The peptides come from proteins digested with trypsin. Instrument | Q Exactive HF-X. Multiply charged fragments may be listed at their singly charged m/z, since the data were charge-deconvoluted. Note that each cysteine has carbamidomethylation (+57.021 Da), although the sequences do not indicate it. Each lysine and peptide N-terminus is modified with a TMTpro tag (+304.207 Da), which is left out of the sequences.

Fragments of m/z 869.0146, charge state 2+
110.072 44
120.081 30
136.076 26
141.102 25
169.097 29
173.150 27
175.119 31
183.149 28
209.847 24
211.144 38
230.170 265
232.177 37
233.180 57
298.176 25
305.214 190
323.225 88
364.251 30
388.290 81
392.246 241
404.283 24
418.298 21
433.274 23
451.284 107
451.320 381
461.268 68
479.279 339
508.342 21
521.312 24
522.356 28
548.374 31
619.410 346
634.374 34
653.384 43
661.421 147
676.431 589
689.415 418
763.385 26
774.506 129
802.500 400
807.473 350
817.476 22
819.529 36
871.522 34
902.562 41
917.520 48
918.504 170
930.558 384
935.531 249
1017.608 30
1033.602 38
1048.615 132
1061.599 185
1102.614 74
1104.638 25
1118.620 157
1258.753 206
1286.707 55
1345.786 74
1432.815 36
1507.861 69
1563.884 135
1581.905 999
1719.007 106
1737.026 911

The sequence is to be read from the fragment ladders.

Precursor record: m/z 869.0146 | charge 2+ | neutral mass 1736.015 Da.

y series, read from the C-terminus, beginning at water plus a proton (19.018):
y1 451.320: +432.302 = K(+304.21)
y2 522.356: +71.036 = A
y3 619.410: +97.054 = P
y4 676.431: +57.021 = G
y5 807.473: +131.042 = M
y6 935.531: +128.058 = Q
y7 1048.615: +113.084 = L/I
y9 1258.753: +210.138 = tentatively L/I + P, order unknown
y10 1345.786: +87.033 = S
Last y -> MH+ (whole peptide): 391.24 = S with the terminal +304.21

In the b series, reading runs from the N-terminus and begins at a proton (1.007):
b1 392.246: +391.239 = S with the terminal +304.21
b2 479.279: +87.033 = S
b4 689.415: +210.136 = tentatively L/I + P, order unknown
b5 802.500: +113.085 = L/I
b6 930.558: +128.058 = Q
b7 1061.599: +131.041 = M
b8 1118.620: +57.021 = G
b10 1286.707: +168.087 = tentatively A + P, order unknown
Gap between the last b ion and the whole peptide (MH+, less water): 432.30 = K(+304.21)

These steps get as far as SS(210.136 Da)LQMGPAK, leaving the gaps open. L is written for L/I.

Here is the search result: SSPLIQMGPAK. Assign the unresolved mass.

PL weighs 210.137, for the gap of 210.136.
Whole peptide: calculated 1736.015 Da, measured 1736.015.

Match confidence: near certain, 99%
Peak annotations:
internal PA-CO: 141.10
internal PA: 169.10
internal PL-CO: 183.15
internal PL: 211.14
internal SPL: 298.18
cleaved tag: 305.21
a1: 364.25
b1: 392.25
a2: 451.28
y1: 451.32
b2-H2O: 461.27
b2: 479.28
y2: 522.36
y3: 619.41
a4: 661.42
y4: 676.43
b4: 689.42
a5: 774.51
b5: 802.50
y5: 807.47
a6: 902.56
y6-NH3: 918.50
b6: 930.56
y6: 935.53
a7: 1033.60
y7: 1048.62
b7: 1061.60
b8: 1118.62
y9: 1258.75
b10: 1286.71
y10: 1345.79
p: 1737.03